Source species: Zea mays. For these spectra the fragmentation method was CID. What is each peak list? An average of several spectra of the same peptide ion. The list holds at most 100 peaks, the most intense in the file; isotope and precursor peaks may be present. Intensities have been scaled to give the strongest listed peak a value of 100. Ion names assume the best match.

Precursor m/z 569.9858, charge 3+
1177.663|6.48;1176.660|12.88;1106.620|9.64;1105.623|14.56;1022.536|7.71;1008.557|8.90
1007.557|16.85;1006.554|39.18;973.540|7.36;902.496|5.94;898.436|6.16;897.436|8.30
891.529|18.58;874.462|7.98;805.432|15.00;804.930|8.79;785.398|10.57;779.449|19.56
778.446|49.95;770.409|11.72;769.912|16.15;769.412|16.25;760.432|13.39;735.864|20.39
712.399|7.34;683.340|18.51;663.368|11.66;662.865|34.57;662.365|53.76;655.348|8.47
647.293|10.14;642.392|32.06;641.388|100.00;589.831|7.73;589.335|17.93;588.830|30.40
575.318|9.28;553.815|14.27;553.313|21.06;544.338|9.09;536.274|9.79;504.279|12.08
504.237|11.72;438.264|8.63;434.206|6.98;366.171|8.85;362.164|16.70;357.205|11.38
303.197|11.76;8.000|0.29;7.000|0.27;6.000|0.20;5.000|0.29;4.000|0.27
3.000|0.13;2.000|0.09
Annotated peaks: [(303.197, "y3"), (544.338, "y6"), (641.388, "y7"), (778.446, "y8"), (891.529, "y9"), (1006.554, "y10"), (1105.623, "y11"), (553.313, "y11^2"), (1176.660, "y12"), (588.830, "y12^2"), (662.365, "y13^2"), (769.412, "y15^2"), (804.930, "y16^2"), (362.164, "int(DVF)"), (366.171, "int(DIH)"), (438.264, "int(PAAVV)"), (553.815, "y11^2+i"), (589.335, "y12^2+i"), (589.831, "y12^2+2i"), (642.392, "y7+i"), (662.865, "y13^2+i"), (663.368, "y13^2+2i"), (769.912, "y15^2+i"), (770.409, "y15^2+2i"), (779.449, "y8+i"), (805.432, "y16^2+i"), (1007.557, "y10+i"), (1008.557, "y10+2i"), (1106.620, "y11+i"), (1177.663, "y12+i")]
Suggested sequence: VADVFAVDIHPAAVVGK
Estimated confidence: confident, 99%
PTMs: none | Formula: C79H126N20O22 | Share of listed intensity explained: 77% | Stretches of unproven order: D3-V4, A12-V14, V15-K17